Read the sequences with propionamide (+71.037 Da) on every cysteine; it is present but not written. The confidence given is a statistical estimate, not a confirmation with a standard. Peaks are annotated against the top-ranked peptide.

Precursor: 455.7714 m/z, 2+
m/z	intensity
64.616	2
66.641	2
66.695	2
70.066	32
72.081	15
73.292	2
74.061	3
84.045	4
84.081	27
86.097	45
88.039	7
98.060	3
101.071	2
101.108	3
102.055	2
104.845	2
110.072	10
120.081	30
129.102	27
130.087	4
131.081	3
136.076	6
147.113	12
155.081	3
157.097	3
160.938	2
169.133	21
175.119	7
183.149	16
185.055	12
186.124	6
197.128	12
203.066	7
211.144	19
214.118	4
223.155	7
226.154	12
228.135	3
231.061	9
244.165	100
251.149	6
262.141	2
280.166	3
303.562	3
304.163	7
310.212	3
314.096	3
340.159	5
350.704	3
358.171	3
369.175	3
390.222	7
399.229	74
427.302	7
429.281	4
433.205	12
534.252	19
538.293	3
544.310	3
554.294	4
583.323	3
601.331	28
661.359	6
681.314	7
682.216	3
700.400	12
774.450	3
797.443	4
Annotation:
* 147.113 = y1 +K
* 244.165 = y2 +P
* 429.281 = y4 +GK
* 544.310 = y5 +D
* 601.331 = y6 +G
* 700.400 = y7 +V
* 350.704 = y7++
* 797.443 = y8 +P
* 399.229 = y8++
* 211.144 = b2 +LP
* 310.212 = b3 +V
* 129.102 = y1-H2O
* 130.087 = y1-NH3
* 226.154 = y2-H2O
* 583.323 = y6-H2O
* 390.222 = y8-H2O++
* 183.149 = a2
* 157.097 = internal VG
* 169.133 = internal PV-CO
* 186.124 = internal GK
* 197.128 = internal PV
* 358.171 = internal GDGK
* 369.175 = internal PVGD
* 554.294 = internal PVGDGK
* 70.066 = imm P
* 72.081 = imm V
* 84.081 = imm K-NH3
* 86.097 = imm L/I
* 88.039 = imm D
* 101.108 = imm K
Putative peptide: LPVGDGKPK
Confidence: firm
Modifications: none
Calculated monoisotopic mass: 909.5284 Da
Explained intensity: 70%
Bonds covered: 7 of 8
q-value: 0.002
Neutral mass: 909.528 Da
Specificity: one end was not made by the enzyme

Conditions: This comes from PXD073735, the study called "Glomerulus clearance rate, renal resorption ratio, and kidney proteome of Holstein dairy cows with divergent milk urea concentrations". Derived from Bos taurus. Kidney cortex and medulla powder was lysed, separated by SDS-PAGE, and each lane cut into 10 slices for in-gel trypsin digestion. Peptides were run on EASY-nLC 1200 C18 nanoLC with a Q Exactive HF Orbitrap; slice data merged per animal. The proteins underwent trypsin digestion. MS instrument: Q Exactive HF.